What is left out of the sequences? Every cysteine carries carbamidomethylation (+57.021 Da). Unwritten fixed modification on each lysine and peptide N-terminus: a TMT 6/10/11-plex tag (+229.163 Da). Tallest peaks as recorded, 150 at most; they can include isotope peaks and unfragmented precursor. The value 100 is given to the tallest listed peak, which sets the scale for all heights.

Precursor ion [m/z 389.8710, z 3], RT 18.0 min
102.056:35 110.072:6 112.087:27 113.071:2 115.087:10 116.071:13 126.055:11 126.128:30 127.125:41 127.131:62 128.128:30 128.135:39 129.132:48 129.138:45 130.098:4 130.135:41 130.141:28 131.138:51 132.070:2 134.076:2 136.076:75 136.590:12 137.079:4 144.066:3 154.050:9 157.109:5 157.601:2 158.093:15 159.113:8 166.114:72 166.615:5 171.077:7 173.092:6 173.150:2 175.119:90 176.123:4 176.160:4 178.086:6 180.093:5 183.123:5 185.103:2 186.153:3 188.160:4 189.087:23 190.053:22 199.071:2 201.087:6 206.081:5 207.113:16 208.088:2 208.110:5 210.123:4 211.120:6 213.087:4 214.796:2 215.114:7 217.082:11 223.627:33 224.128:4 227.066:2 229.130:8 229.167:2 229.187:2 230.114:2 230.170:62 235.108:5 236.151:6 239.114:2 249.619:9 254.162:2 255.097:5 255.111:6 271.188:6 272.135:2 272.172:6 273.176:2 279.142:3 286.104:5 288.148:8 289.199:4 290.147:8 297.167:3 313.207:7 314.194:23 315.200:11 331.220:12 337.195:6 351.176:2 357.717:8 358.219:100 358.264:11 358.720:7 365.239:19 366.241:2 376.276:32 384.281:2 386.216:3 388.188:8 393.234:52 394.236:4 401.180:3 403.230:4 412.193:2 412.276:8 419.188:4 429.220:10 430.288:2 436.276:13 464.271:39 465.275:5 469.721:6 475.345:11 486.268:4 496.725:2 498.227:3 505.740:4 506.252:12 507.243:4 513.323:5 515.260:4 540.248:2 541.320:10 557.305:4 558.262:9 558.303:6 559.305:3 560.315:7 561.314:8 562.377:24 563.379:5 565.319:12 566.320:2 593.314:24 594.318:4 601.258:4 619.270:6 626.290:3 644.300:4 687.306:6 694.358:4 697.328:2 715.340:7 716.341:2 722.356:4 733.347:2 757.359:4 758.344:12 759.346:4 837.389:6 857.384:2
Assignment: YAEEDRR, firm
Modifications: only the fixed ones; Molecular formula: C46[13C]4H79N14[15N]O17; Calculated monoisotopic mass: 1166.5883 Da; Matched intensity: 64%; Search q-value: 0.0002; Taxon: Mus musculus; Stretches of unproven order: none
Labelled peaks: 102.056 is imm. E | 112.087 is imm. R-NH3 | 126.128 is tag reporter | 127.125 is tag reporter | 127.131 is tag reporter | 128.128 is tag reporter | 128.135 is tag reporter | 129.132 is tag reporter | 129.138 is tag reporter | 130.135 is tag reporter | 130.141 is tag reporter | 131.138 is tag reporter | 136.076 is imm. Y | 137.079 is imm. Y isotope | 157.109 is y(1)-H2O+ | 157.601 is y(2)-NH3++ | 158.093 is y(1)-NH3+ | 166.114 is y(2)++ | 166.615 is y(2)++ isotope | 173.092 is int(AE-CO) | 175.119 is y(1)+ | 176.123 is y(1)+ isotope | 201.087 is int(AE) | 215.114 is y(3)-NH3++ | 223.627 is y(3)++ | 224.128 is y(3)++ isotope | 230.170 is cleaved tag | 272.135 is int(DR) | 279.142 is y(4)-H2O++ | 288.148 is y(4)++ | 313.207 is y(2)-H2O+ | 314.194 is y(2)-NH3+ | 315.200 is y(2)-NH3+ isotope | 331.220 is y(2)+ | 365.239 is a(1)+ | 366.241 is a(1)+ isotope | 388.188 is y(6)++ | 393.234 is b(1)+ | 394.236 is b(1)+ isotope | 401.180 is int(EDR) | 429.220 is y(3)-NH3+ | 436.276 is a(2)+ | 464.271 is b(2)+ | 465.275 is b(2)+ isotope | 558.262 is y(4)-NH3+ | 565.319 is a(3)+ | 566.320 is a(3)+ isotope | 593.314 is b(3)+ | 594.318 is b(3)+ isotope | 687.306 is y(5)-NH3+ | 694.358 is a(4)+ | 722.356 is b(4)+ | 757.359 is y(6)-H2O+ | 758.344 is y(6)-NH3+ | 759.346 is y(6)-NH3+ isotope | 837.389 is b(5)+

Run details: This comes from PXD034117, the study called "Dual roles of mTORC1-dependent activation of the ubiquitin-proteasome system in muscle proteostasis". Organism of origin: Mus musculus. Proteins were subjected to digestion with trypsin. MS used: Q Exactive HF.